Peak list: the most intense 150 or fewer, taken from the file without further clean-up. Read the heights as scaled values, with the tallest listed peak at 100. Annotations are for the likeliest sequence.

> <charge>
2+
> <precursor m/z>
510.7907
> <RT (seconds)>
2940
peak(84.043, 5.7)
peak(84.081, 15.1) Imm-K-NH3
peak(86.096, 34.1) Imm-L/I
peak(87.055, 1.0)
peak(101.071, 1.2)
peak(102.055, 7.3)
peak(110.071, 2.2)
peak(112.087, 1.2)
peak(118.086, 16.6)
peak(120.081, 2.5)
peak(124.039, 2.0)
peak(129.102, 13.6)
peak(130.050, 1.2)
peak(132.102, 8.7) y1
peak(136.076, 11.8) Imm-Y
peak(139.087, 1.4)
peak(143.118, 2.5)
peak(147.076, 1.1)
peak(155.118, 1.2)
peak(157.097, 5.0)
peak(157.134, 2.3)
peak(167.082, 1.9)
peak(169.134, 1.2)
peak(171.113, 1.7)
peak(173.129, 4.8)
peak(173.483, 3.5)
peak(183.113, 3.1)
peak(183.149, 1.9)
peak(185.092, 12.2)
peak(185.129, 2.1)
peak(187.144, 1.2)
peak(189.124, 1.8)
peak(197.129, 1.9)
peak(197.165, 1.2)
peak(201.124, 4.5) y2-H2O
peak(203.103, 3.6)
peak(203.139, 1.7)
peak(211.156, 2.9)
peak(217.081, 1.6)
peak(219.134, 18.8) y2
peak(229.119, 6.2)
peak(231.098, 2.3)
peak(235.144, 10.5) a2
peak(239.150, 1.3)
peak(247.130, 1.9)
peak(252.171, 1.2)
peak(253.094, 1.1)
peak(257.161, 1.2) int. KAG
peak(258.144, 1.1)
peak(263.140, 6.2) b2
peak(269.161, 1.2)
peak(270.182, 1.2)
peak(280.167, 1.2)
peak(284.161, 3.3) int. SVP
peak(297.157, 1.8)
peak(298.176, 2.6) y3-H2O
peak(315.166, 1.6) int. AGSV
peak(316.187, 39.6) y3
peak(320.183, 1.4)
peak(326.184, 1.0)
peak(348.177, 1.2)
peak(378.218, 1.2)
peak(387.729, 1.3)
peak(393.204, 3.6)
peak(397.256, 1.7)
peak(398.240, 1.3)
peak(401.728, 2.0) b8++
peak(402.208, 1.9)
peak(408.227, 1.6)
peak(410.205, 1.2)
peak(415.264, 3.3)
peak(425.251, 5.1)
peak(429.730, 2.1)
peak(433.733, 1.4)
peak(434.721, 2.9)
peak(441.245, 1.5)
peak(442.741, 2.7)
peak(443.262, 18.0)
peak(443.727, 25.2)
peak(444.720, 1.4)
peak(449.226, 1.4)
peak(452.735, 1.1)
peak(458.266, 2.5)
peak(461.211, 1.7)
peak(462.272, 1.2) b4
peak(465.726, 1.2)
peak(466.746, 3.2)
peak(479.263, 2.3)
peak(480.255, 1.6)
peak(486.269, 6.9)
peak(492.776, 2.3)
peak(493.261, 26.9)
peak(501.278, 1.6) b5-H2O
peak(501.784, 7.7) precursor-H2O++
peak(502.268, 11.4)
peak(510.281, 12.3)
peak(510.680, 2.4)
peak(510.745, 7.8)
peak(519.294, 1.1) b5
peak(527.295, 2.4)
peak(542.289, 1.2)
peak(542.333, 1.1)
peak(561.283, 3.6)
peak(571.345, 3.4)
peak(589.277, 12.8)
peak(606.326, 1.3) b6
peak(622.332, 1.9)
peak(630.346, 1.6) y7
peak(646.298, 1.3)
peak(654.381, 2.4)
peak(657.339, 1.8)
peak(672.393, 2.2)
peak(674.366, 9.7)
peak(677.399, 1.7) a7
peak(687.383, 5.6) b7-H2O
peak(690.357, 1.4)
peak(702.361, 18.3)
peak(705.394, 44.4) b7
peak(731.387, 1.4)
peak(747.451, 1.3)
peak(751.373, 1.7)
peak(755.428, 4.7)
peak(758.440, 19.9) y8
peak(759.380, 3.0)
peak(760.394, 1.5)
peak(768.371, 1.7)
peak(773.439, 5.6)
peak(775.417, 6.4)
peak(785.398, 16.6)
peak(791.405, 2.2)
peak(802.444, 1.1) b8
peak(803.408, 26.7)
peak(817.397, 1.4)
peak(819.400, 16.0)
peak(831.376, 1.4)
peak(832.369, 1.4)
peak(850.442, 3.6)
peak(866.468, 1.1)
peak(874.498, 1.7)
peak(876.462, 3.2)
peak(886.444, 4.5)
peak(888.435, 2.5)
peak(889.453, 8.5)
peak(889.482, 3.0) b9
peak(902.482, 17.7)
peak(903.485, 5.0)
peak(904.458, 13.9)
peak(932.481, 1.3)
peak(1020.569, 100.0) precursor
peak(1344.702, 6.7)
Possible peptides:
* YVKAGSVPSL (99%)
Mods: none
Calculated mass: 1019.5651 Da
Backbone bonds with an ion: 8 of 9
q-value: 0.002
Source protein: Transmembrane protein 14C (TMEM14C, Q9P0S9)
Residues the ladder does not order: Y1-V2
Probable second peptide in the scan: KISELTTEV, charge 2, m/z 510.29; its peaks: y1 118.086, y2 247.130, y3 348.177, y4 449.226, b5 571.345, b6 672.393, b7 773.439, b8 902.482

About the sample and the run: The specimen is from Homo sapiens. Experimental condition: run type: fraction series; strain: SK-N-MC expressing HLA-A*02:01; material: cells; health: Ewing sarcoma; treatment: untreated; extract: HLA class I peptides (bb7.2 immunoprecipitation); fraction: 7. The peptides went into the measurement without being digested by a protease. Analysis was carried out on Orbitrap Fusion.